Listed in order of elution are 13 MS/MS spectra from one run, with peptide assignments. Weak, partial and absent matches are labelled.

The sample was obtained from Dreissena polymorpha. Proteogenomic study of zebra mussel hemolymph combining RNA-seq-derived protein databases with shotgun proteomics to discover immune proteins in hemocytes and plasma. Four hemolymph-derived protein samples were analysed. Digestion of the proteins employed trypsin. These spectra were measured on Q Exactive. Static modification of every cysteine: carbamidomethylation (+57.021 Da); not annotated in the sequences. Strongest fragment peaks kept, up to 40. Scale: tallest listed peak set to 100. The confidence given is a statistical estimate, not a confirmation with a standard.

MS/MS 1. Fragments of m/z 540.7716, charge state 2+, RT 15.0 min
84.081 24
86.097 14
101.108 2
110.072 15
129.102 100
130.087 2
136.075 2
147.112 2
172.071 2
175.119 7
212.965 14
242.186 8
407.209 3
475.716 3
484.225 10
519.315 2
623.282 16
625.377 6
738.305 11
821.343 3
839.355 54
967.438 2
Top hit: IKTDSEMTR
Reliability: 98%
Modified residues: none
Identified fragments: 84.081 Imm-K-NH3, 86.097 Imm-L/I, 101.108 Imm-K, 175.119 y1, 242.186 b2, 407.209 y3, 475.716 y8-NH3^2, 484.225 y8^2, 623.282 y5, 738.305 y6, 821.343 y7-H2O, 839.355 y7, 967.438 y8

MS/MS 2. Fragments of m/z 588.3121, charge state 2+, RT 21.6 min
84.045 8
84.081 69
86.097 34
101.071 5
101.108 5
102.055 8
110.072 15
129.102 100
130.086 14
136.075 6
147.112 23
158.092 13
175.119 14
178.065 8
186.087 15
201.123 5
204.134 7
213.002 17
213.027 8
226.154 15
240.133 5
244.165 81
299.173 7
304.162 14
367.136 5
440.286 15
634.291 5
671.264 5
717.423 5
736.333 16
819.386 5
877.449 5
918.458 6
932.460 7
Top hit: NALAHNDPVPK
Reliability: 90%
Modified residues: none
Protein match: C2 domain-containing protein (DPMN_030489, A0A9D4M0X9)
Residues: 347-357
Identified fragments: 84.081 Imm-K-NH3, 86.097 Imm-L/I, 101.108 Imm-K, 110.072 Imm-H, 129.102 y1-H2O, 130.086 y1-NH3, 147.112 y1, 158.092 a2, 186.087 b2, 226.154 y2-H2O, 244.165 y2, 299.173 b3, 367.136 internal-HND, 440.286 y4, 736.333 b7, 877.449 y8, 932.460 b9

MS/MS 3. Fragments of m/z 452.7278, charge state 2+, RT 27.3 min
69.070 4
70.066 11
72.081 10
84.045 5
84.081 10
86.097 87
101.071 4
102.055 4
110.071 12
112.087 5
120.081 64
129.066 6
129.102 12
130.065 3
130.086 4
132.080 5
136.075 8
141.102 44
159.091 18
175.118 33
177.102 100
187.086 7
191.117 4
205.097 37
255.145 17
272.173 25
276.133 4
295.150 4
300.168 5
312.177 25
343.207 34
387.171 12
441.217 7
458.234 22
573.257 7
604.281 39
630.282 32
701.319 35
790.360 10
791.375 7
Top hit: GFELDAPR
Reliability: 65%
Competing matches: anything else (prob. 35%)
Identified fragments: 70.066 Imm-P, 84.045 Imm-E-H2O, 86.097 Imm-L/I, 102.055 Imm-E, 112.087 Imm-R-NH3, 120.081 Imm-F, 175.118 y1, 177.102 a2, 187.086 b2-H2O, 205.097 b2, 255.145 y2-NH3, 272.173 y2, 343.207 y3, 458.234 y4

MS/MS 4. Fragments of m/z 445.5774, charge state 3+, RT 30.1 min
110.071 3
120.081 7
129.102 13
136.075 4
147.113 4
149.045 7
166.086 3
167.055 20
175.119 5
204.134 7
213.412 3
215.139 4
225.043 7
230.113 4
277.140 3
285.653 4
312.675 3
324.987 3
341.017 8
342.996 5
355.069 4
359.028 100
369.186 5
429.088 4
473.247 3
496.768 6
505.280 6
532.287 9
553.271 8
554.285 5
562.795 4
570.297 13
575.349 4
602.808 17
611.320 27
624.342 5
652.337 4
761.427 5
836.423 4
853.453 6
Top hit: IPDRPSVPSRPN
Reliability: 99%
Modified residues: none
Protein match: dynamin GTPase (DPMN_149681, A0A9D4J4X5)
Residues: 800-811
Identified fragments: 230.113 y2, 277.140 y5-NH3^2, 285.653 y5^2, 369.186 y3-NH3, 473.247 y4, 496.768 y9-NH3^2, 505.280 y9^2, 553.271 y5-NH3, 554.285 y10-NH3^2, 562.795 y10^2, 570.297 y5, 602.808 y11-NH3^2, 611.320 y11^2, 624.342 internal-PSVPSR, 652.337 y6-NH3, 836.423 y8-NH3, 853.453 y8

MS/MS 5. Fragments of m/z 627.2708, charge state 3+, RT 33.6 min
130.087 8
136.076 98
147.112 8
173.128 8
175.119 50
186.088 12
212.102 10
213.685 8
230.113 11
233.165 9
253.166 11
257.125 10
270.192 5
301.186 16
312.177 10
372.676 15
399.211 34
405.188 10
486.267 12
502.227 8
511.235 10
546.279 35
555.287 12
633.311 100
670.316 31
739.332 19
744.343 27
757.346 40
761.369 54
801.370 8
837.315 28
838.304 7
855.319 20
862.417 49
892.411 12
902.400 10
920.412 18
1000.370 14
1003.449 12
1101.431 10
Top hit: unassigned

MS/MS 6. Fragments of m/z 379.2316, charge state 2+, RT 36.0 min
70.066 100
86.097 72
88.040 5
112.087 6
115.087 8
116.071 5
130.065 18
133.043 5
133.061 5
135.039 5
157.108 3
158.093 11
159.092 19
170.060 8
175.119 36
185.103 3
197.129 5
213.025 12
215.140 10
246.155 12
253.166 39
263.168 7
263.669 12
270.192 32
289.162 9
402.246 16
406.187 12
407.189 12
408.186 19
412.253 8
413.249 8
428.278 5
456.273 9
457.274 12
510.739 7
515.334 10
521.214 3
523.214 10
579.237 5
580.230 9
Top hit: unassigned

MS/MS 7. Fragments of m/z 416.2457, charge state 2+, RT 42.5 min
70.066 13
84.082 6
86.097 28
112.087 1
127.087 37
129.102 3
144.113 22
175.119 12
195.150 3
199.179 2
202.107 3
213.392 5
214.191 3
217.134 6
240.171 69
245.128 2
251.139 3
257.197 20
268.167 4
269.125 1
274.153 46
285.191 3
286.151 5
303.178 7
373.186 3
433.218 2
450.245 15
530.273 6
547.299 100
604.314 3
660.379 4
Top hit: not identified

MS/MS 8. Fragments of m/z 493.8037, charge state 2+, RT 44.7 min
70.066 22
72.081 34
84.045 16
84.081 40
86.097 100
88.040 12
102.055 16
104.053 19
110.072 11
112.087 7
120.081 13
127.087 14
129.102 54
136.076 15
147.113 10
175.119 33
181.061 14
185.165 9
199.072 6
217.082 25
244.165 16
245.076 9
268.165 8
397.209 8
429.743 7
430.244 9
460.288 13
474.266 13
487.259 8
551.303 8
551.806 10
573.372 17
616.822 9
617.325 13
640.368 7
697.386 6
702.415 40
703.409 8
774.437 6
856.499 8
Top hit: unknown

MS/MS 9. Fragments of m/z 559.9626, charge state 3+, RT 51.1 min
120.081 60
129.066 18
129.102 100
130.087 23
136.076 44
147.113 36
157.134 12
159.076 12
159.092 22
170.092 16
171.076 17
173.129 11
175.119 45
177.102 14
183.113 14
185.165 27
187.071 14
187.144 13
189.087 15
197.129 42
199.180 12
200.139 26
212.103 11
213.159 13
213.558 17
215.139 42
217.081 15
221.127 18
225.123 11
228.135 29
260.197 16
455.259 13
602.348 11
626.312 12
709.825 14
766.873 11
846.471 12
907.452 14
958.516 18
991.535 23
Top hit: EIGEYKEQVDQVLK
Reliability: 90%
Modified residues: none
Identified fragments: 129.102 y1-H2O, 130.087 y1-NH3, 136.076 Imm-Y, 147.113 y1, 215.139 a2, 225.123 b2-H2O, 260.197 y2, 602.348 y5, 958.516 y8

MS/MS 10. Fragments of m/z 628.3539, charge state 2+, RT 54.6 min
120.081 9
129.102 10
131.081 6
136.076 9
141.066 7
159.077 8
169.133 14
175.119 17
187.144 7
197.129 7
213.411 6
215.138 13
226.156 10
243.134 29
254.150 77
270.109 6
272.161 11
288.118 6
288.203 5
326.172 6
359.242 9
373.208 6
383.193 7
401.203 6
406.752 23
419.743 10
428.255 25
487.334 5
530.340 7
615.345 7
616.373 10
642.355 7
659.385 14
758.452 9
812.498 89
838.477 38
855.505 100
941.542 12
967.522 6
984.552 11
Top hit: QGLQTLPETLR
Reliability: 50%
Competing matches: anything else (prob. 50%)
Identified fragments: 175.119 y1, 288.203 y2, 615.345 y5

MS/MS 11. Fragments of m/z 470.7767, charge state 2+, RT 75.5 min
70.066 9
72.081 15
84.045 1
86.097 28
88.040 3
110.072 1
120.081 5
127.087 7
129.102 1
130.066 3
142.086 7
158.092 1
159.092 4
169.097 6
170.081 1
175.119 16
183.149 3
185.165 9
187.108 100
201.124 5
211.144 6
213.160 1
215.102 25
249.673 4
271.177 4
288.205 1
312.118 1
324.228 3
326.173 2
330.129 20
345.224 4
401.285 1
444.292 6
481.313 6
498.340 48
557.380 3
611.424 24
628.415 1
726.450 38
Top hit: DVDLPLLR
Reliability: 95%
Modified residues: none
Identified fragments: 70.066 Imm-P, 72.081 Imm-V, 86.097 Imm-L/I, 88.040 a1, 158.092 y1-NH3, 175.119 y1, 183.149 internal-LP-CO, 187.108 a2, 211.144 internal-LP, 215.102 b2, 249.673 y4^2, 271.177 y2-NH3, 288.205 y2, 312.118 b3-H2O, 324.228 internal-LPL, 326.173 internal-DLP, 330.129 b3, 401.285 y3, 481.313 y4-NH3, 498.340 y4, 611.424 y5, 726.450 y6

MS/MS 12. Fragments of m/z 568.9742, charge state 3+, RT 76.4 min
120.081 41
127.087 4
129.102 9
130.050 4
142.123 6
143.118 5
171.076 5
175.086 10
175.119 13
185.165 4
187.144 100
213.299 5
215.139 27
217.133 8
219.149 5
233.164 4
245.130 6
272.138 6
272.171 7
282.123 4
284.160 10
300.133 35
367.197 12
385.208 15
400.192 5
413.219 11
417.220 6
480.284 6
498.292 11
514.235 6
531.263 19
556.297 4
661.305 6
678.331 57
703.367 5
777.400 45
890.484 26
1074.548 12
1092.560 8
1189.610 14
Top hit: no confident match

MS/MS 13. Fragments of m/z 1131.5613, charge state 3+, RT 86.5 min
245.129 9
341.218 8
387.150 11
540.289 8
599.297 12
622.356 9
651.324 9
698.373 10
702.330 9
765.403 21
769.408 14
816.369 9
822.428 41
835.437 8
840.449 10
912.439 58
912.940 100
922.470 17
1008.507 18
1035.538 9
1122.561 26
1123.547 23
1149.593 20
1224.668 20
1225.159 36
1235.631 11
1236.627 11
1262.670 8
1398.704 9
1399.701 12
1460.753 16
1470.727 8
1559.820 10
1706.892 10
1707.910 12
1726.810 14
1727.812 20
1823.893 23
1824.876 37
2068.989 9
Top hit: no peptide assigned
Part of the spectrum fits: IVQEEVAAQQPEPFPPCAYLNWGPGAAFFR/3 at m/z 1130.55, with 341.218 b3, 540.289 y4, 698.373 b6, 765.403 y7, 769.408 b7, 822.428 y8, 840.449 b8, 1008.507 y9, 1235.631 y11, 1398.704 y12, 1726.810 y15